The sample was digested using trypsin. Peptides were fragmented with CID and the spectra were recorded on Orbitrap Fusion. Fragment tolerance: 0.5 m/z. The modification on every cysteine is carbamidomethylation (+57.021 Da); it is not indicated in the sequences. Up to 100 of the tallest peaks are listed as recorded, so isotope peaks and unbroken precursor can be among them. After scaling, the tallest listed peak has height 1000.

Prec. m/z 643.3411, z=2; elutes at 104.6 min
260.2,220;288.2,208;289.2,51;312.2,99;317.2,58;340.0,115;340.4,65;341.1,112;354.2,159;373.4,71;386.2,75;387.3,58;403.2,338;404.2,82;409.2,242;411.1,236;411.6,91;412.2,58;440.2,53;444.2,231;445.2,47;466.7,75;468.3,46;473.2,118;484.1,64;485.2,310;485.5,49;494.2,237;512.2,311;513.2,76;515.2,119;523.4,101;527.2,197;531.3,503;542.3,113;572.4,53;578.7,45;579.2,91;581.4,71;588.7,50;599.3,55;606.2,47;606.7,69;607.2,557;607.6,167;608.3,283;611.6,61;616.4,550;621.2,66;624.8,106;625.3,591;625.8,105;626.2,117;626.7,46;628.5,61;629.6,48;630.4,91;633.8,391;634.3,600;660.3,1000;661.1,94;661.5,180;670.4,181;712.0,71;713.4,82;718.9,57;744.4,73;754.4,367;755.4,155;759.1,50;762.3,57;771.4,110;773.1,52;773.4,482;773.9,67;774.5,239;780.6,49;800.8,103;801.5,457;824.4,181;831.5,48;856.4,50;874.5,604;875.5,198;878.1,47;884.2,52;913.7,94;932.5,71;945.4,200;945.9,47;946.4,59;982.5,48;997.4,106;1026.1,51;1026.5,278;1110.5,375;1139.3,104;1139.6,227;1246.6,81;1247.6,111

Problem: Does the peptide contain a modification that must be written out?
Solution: Yes (cyclisation to pyroglutamate on the N-terminus).

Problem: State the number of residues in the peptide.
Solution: Residue count: 12.

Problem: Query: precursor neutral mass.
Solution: First m/z − 1.00728, then × 2: 1284.668 Da.

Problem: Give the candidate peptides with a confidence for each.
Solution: (-17.03)-QELMGQTAALLK
ID confidence: confident

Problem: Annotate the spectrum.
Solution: y2 at 260.2, y3 at 373.4, y6 at 616.4, y7 at 744.4, y8 at 801.5, y9 at 932.5, y9(2+) at 466.7, y10(2+) at 523.4, b3 at 354.2, b4 at 485.2, b5 at 542.3, b6 at 670.4, b7 at 771.4, b10 at 1026.5, b11 at 1139.6, b4-NH3 at 468.3, b7-NH3 at 754.4, b8-H2O at 824.4, p-H2O(2+) at 634.3, b7-NH3 M+1 at 755.4

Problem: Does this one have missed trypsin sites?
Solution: Missed cleavages: none.

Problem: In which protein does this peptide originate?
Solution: 50S ribosomal protein L10 (AB1Y20_014309, A0AB34IFW6), residues 169 to 180.

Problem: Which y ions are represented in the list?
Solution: y2, y3, y6, y7, y8, y9 and y10.